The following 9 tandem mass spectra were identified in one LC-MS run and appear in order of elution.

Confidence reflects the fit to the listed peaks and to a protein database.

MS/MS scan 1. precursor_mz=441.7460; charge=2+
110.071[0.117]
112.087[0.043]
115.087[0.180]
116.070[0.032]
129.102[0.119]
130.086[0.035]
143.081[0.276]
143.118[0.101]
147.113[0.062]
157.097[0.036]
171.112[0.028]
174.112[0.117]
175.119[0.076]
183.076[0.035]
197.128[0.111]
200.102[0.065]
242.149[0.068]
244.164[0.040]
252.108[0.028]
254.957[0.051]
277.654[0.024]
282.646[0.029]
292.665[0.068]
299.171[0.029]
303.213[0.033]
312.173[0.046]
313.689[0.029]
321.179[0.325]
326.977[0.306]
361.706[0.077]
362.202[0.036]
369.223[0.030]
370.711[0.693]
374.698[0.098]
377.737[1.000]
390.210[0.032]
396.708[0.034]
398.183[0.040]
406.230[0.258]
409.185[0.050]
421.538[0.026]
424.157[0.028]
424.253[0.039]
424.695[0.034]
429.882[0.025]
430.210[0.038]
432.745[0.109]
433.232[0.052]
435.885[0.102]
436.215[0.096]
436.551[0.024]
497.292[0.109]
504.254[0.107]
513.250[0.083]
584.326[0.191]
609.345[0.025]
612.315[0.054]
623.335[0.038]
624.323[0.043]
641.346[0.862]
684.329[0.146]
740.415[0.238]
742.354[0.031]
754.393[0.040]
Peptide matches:
#1 AAVGSGHRK - 99%
Ions assigned: Imm-H at 110.07, Imm-R-NH3 at 112.09, a2 at 115.09, y1-H2O at 129.10, y1-NH3 at 130.09, b2 at 143.08, internal-AV-CO at 143.12, y1 at 147.11, internal-VG at 157.10, internal-AV at 171.11, b3 at 242.15, y5^2 at 292.67, b4 at 299.17, y2 at 303.21, y6-H2O^2 at 312.17, y6^2 at 321.18, y7-H2O^2 at 361.71, y7-NH3^2 at 362.20, y7^2 at 370.71, y8^2 at 406.23, parent-H2O^2 at 432.75, parent-NH3^2 at 433.23, y4 at 497.29, y5 at 584.33, y6-H2O at 623.34, y6-NH3 at 624.32, y6 at 641.35, y7 at 740.42

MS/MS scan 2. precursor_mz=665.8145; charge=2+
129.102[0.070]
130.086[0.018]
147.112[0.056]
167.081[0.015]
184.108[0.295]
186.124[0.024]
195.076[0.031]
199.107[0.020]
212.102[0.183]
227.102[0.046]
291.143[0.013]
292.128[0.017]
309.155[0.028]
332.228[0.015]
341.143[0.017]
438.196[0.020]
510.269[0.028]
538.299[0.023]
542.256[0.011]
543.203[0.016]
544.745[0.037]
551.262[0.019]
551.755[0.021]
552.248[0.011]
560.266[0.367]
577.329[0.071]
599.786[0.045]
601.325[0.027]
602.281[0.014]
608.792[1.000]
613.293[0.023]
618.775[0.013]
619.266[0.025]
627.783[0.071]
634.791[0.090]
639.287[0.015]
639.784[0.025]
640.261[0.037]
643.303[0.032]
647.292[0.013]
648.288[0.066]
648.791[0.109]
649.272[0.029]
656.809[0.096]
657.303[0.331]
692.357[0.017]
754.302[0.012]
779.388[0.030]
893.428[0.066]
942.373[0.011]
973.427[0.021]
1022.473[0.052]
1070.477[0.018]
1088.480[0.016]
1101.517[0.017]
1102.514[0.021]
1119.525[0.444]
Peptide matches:
#1 NPPENSDSGTGKK - 99%
Ions assigned: y1-H2O at 129.10, y1-NH3 at 130.09, y1 at 147.11, a2 at 184.11, internal-GK at 186.12, b2-NH3 at 195.08, internal-PE-CO at 199.11, b2 at 212.10, internal-PE at 227.10, b3-H2O at 291.14, b3-NH3 at 292.13, b3 at 309.16, y3 at 332.23, internal-PEN at 341.14, b4 at 438.20, internal-PENSD at 543.20, y11-H2O^2 at 551.26, y11-NH3^2 at 551.76, y11^2 at 560.27, y6 at 577.33, y12-H2O^2 at 599.79, y12^2 at 608.79, parent-H2O^2 at 656.81, parent-NH3^2 at 657.30, y7 at 692.36, b7 at 754.30, y8 at 779.39, y9 at 893.43, y10 at 1022.47, y11-H2O at 1101.52, y11-H2O isotope at 1102.51, y11 at 1119.53

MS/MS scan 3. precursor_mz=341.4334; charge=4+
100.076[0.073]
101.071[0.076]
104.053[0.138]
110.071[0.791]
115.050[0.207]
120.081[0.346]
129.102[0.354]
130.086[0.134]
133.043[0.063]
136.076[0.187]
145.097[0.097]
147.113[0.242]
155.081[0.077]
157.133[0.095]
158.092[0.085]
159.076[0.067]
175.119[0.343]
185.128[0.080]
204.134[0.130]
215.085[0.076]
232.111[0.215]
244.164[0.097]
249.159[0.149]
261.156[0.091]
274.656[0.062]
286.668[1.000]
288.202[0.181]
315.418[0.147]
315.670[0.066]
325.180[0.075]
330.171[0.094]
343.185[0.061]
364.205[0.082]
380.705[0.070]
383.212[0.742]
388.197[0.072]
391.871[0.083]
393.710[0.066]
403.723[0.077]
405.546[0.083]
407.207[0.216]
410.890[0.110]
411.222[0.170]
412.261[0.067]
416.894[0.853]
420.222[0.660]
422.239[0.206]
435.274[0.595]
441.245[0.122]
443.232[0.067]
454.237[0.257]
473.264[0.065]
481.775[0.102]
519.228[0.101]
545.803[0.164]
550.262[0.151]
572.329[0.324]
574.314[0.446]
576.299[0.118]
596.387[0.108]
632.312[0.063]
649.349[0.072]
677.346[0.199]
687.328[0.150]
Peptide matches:
#1 (+43.01)-ATGQRPHHFLR - 99%
Ions assigned: Imm-Q at 101.07, Imm-H at 110.07, b1 at 115.05, Imm-F at 120.08, y1-NH3 at 158.09, internal-TG at 159.08, y1 at 175.12, y4^2 at 286.67, y2 at 288.20, y8^3 at 364.21, y9^3 at 383.21, y6^2 at 403.72, y10^3 at 416.89, y3 at 435.27, internal-TGQR at 443.23, y7-NH3^2 at 473.26, y7^2 at 481.78, y8^2 at 545.80, y4 at 572.33, y9^2 at 574.31

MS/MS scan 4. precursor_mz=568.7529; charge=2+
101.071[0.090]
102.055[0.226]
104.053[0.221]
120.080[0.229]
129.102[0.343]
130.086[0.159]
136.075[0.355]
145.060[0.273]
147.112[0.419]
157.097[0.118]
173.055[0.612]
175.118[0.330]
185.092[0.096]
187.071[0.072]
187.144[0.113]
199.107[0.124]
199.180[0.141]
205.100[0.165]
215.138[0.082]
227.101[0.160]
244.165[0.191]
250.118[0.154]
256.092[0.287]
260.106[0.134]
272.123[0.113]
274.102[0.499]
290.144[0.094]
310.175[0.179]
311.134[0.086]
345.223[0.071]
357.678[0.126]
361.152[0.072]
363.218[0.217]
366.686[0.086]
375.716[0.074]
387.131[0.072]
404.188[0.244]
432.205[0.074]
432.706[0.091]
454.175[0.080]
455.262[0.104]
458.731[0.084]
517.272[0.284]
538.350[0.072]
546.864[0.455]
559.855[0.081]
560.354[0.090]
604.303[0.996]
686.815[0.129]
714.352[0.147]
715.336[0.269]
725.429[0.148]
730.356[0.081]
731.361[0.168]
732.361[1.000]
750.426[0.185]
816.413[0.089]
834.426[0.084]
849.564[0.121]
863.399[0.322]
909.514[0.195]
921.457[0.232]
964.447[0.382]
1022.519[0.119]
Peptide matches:
#1 (+43.01)-ETMQSLNDR - 99%
Ions assigned: Imm-Q at 101.07, Imm-E at 102.06, Imm-M at 104.05, a1 at 145.06, b1 at 173.06, y1 at 175.12, b2-H2O at 256.09, internal-MQ at 260.11, b2 at 274.10, y2 at 290.14, y6-H2O^2 at 357.68, internal-TMQ at 361.15, y6^2 at 366.69, b3-H2O at 387.13, y3 at 404.19, y7^2 at 432.21, y4 at 517.27, y5 at 604.30, y6-H2O at 714.35, y6-NH3 at 715.34, y6 at 732.36, y7 at 863.40, y8 at 964.45

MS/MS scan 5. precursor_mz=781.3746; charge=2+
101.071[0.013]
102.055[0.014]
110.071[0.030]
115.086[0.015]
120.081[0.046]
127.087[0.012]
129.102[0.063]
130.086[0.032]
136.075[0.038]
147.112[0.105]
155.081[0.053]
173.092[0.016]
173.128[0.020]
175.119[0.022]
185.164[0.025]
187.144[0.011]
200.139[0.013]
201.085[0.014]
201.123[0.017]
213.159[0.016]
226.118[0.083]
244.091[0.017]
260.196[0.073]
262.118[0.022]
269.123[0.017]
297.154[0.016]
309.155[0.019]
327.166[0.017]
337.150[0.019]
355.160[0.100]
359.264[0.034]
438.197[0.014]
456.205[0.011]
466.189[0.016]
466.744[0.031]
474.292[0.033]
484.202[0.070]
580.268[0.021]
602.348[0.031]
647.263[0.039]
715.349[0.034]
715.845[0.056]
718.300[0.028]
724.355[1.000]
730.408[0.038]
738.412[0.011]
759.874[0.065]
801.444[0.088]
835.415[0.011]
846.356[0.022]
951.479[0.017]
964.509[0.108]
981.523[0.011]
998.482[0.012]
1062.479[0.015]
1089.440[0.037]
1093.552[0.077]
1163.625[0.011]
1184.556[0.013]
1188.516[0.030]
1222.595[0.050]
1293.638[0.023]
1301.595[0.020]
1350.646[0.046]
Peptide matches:
#1 (+43.01)-APGAEEYAQQDVLK - 99%
Ions assigned: Imm-Q at 101.07, Imm-E at 102.06, internal-PG-CO at 127.09, y1-H2O at 129.10, y1-NH3 at 130.09, Imm-Y at 136.08, y1 at 147.11, internal-PG at 155.08, internal-AE-CO at 173.09, internal-VL-CO at 185.16, internal-AE at 201.09, internal-VL at 213.16, internal-PGA at 226.12, internal-QD at 244.09, y2 at 260.20, b3 at 269.12, internal-PGAE at 355.16, y3 at 359.26, y4 at 474.29, internal-PGAEE at 484.20, y5 at 602.35, internal-PGAEEY at 647.26, y13-H2O^2 at 715.35, y13-NH3^2 at 715.85, y13^2 at 724.36, y6 at 730.41, y7 at 801.44, y8 at 964.51, y9 at 1093.55, y10 at 1222.60, y11 at 1293.64, y12 at 1350.65

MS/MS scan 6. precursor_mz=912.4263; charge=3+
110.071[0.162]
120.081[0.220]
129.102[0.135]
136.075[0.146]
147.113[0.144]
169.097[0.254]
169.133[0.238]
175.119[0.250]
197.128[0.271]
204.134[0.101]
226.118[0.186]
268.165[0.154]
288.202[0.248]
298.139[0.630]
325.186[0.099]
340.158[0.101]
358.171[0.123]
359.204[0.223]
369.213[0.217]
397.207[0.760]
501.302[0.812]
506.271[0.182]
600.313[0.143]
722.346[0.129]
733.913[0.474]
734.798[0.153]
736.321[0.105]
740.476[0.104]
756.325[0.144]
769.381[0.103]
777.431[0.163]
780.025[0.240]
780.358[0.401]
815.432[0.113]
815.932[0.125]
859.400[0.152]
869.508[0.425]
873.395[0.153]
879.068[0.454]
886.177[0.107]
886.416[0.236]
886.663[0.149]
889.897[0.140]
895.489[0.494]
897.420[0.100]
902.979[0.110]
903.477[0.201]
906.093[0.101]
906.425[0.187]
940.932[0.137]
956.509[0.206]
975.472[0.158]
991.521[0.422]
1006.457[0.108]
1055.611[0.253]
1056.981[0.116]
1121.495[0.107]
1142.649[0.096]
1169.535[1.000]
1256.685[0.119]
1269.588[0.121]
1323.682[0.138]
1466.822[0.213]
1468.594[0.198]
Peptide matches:
#1 VPAEPQTMSVLISC(+57.02)TTC(+57.02)HSEFPSR with an M+1 precursor - 90%
Ions assigned: Imm-H at 110.07, Imm-F at 120.08, a2 at 169.13, y1 at 175.12, b2 at 197.13, b3 at 268.17, internal-PAE at 298.14, y3 at 359.20, a4 at 369.21, b4 at 397.21, y4 at 506.27, y6 at 722.35, y12^2 at 734.80, y7 at 859.40, y23^3 at 879.07, y15^2 at 897.42, parent-H2O^3 at 906.09, parent-NH3^3 at 906.43, y16^2 at 940.93, y17^2 at 1006.46, y18^2 at 1056.98, y20^2 at 1169.54, y22^2 at 1269.59, y12 at 1468.59

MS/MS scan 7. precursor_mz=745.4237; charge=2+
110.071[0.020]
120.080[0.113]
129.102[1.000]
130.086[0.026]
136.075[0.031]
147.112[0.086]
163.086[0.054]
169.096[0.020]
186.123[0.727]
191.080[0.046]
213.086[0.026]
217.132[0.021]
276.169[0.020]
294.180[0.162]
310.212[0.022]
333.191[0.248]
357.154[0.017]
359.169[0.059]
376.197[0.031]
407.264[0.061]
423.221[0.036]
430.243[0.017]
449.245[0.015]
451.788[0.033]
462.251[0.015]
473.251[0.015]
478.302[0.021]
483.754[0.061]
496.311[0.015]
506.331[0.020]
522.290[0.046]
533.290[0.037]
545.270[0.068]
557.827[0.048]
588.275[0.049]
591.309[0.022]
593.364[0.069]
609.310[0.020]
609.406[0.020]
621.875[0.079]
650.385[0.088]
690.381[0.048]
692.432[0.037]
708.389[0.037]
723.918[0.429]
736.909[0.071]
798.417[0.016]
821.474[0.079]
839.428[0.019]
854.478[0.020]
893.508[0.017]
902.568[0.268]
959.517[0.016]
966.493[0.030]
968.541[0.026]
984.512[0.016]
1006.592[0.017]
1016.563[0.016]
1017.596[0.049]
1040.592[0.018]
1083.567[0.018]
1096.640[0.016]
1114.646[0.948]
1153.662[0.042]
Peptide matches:
#1 (+43.01)-FGKPDPIVSVIFK - 99%
Ions assigned: Imm-F at 120.08, y1-H2O at 129.10, y1-NH3 at 130.09, y1 at 147.11, a1 at 163.09, internal-GK at 186.12, b1 at 191.08, internal-PD at 213.09, y2-H2O at 276.17, y2 at 294.18, internal-PIV at 310.21, b3-NH3 at 359.17, b3 at 376.20, y3 at 407.26, internal-PDPI at 423.22, b8^2 at 449.25, y8^2 at 451.79, b4 at 473.25, b9-H2O^2 at 483.75, internal-PIVSV at 496.31, y4 at 506.33, internal-PDPIV at 522.29, b10-H2O^2 at 533.29, y10^2 at 557.83, b5 at 588.28, y5 at 593.36, y11^2 at 621.88, y12^2 at 650.39, y6 at 692.43, parent-NH3^2 at 736.91, b7 at 798.42, y8 at 902.57, b9-H2O at 966.49, b9 at 984.51, y9 at 1017.60, y10-H2O at 1096.64, y10 at 1114.65

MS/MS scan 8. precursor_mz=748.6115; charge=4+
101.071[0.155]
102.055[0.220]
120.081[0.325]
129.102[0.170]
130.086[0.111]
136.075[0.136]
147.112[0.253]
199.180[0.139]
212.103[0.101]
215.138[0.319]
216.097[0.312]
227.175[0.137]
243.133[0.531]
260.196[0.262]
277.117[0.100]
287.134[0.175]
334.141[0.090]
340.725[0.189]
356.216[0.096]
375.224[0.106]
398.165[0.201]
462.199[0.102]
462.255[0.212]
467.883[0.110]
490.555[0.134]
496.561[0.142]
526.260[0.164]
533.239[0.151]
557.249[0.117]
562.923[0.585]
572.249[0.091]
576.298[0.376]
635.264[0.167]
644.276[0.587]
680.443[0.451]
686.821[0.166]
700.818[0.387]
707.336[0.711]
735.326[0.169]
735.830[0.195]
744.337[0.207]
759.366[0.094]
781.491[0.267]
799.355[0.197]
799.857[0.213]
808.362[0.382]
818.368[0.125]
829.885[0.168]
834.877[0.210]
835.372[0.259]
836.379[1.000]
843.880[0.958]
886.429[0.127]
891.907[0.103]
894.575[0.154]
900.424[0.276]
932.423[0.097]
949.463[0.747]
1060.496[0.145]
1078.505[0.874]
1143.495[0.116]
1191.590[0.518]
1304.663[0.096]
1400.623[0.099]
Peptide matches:
#1 PNGEKPDEFESGISQALLELEMNSDLK with an M+1 precursor - 90%
Ions assigned: Imm-Q at 101.07, Imm-E at 102.06, Imm-F at 120.08, y1-H2O at 129.10, y1-NH3 at 130.09, y1 at 147.11, internal-LL-CO at 199.18, b2 at 212.10, internal-LE-CO at 215.14, internal-SQ at 216.10, internal-LL at 227.18, internal-LE at 243.13, y2 at 260.20, internal-EF at 277.12, internal-SQA at 287.13, internal-LLE at 356.22, y3 at 375.22, b4 at 398.17, y4 at 462.26, b5 at 526.26, b10^2 at 572.25, y5 at 576.30, b12^2 at 644.28, b13^2 at 700.82, y6 at 707.34, b14-H2O^2 at 735.33, b14-H2O^2 isotope at 735.83, b14^2 at 744.34, b15-H2O^2 at 799.36, b15-H2O^2 isotope at 799.86, b15^2 at 808.36, y7-H2O at 818.37, b16-H2O^2 at 834.88, b16-NH3^2 at 835.37, y7 at 836.38, b16^2 at 843.88, b17-NH3^2 at 891.91, b17^2 at 900.42, y8 at 949.46, y9-H2O at 1060.50, y9 at 1078.51, b10 at 1143.50, y10 at 1191.59, y11 at 1304.66, b13 at 1400.62

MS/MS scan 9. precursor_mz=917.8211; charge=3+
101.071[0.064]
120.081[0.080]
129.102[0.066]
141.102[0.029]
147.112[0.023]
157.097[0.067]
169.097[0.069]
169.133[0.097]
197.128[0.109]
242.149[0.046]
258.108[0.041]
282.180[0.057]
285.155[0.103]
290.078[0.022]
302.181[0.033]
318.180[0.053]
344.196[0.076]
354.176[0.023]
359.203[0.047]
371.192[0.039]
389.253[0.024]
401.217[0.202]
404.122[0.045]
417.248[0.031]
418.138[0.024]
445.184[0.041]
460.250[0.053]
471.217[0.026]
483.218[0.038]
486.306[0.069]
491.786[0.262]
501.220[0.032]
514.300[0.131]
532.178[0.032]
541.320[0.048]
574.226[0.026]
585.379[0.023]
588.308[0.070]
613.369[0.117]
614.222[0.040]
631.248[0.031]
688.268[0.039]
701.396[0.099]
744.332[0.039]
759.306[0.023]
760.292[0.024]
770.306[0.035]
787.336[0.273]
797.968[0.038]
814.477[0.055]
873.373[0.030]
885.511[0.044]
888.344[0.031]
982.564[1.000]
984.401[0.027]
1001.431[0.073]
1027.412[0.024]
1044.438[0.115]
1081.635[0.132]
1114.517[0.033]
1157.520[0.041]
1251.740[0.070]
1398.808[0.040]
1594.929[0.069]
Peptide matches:
#1 (+43.01)-LQC(+57.02)ENVQEIPVFGIVPAIIQTPSR - 99%
Ions assigned: Imm-Q at 101.07, Imm-F at 120.08, a1 at 129.10, internal-PA-CO at 141.10, b1 at 157.10, internal-PA at 169.10, internal-PV-CO at 169.13, internal-PV at 197.13, internal-IQ at 242.15, internal-QE at 258.11, internal-PAI at 282.18, b2 at 285.16, internal-C(+57.02)E at 290.08, internal-FGI at 318.18, internal-PVF at 344.20, y3 at 359.20, internal-QEI at 371.19, internal-PVFG at 401.22, internal-C(+57.02)EN at 404.12, internal-VFGI at 417.25, internal-QC(+57.02)E at 418.14, b3 at 445.18, y4 at 460.25, internal-ENVQ at 471.22, y9^2 at 491.79, internal-PVFGI at 514.30, internal-QC(+57.02)EN at 532.18, y10^2 at 541.32, b4 at 574.23, y5 at 588.31, internal-PVFGIV at 613.37, b5 at 688.27, y6 at 701.40, b6-NH3 at 770.31, b6 at 787.34, y15^2 at 797.97, y7 at 814.48, y8 at 885.51, y9 at 982.56, b8-NH3 at 1027.41, b8 at 1044.44, y10 at 1081.64, b9 at 1157.52, y12 at 1251.74, y13 at 1398.81, y15 at 1594.93

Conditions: The sample was sourced from Homo sapiens. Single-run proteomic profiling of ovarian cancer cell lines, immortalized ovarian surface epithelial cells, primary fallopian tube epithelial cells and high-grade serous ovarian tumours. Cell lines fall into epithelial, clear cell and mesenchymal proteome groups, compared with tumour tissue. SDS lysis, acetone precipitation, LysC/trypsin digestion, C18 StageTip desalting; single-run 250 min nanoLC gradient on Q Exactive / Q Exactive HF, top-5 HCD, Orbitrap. The sample: material: cell line; strain: 59M. The sample was digested using trypsin. For these spectra the fragmentation method was HCD.